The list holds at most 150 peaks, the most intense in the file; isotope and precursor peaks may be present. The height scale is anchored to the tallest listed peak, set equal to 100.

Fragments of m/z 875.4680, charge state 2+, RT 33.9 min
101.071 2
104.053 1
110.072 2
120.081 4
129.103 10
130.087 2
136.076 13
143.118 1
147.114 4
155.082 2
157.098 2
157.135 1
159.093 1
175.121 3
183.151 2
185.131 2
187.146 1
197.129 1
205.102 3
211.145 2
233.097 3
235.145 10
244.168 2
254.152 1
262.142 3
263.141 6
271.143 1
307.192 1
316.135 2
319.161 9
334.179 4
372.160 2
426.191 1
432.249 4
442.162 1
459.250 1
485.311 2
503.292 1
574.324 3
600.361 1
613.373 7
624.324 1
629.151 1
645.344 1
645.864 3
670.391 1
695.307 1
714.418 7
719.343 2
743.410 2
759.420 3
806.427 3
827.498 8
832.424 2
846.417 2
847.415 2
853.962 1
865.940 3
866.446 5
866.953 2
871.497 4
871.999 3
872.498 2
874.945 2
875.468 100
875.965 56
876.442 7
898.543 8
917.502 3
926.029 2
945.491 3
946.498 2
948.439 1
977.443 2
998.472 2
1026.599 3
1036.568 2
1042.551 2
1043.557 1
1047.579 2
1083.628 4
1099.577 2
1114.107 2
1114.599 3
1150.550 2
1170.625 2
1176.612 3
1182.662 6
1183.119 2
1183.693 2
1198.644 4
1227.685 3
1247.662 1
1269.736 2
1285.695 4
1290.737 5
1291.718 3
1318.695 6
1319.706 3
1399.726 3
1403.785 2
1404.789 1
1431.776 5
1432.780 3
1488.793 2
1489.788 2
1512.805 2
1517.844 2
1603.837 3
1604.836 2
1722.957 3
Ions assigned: 104.053 -> imm(M); 120.081 -> imm(F); 129.103 -> y1-18; 130.087 -> y1-17; 147.114 -> y1; 205.102 -> a2; 233.097 -> b2; 262.142 -> y2; 316.135 -> b3-18; 319.161 -> y3; 432.249 -> y4; 503.292 -> y5; 574.324 -> y6; 624.324 -> b11(2+); 759.420 -> y14(2+); 866.446 -> prec-18(2+); 866.953 -> prec-18(2+) iso1; 875.468 -> prec(2+); 875.965 -> prec(2+) iso1; 1047.579 -> b9; 1176.612 -> b10; 1182.662 -> y11; 1247.662 -> b11; 1269.736 -> y12; 1318.695 -> b12; 1319.706 -> b12 iso1; 1403.785 -> a13; 1404.789 -> a13 iso1; 1431.776 -> b13; 1432.780 -> b13 iso1; 1488.793 -> b14; 1489.788 -> b14 iso1; 1517.844 -> y14; 1603.837 -> b15; 1604.836 -> b15 iso1
Possible sequences:
1. TMTFSPIRLEAAIGDK [99%]
Elemental formula: C77H128N20O24S; Share of listed intensity explained: 56%; Bond coverage: 10 of 15; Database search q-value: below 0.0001; Source protein: Polyribonucleotide nucleotidyltransferase (pnp, A0A4V0YQN0); Precursor neutral mass: 1748.921 Da; Order not fixed by the main ion series: T1-M2, T3-F4, P6-L9

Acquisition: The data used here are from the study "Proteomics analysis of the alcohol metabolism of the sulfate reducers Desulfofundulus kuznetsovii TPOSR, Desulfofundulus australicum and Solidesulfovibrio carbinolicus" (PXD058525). The digest was prepared with trypsin. MS instrument: Orbitrap Exploris 480 | fragmentation: HCD.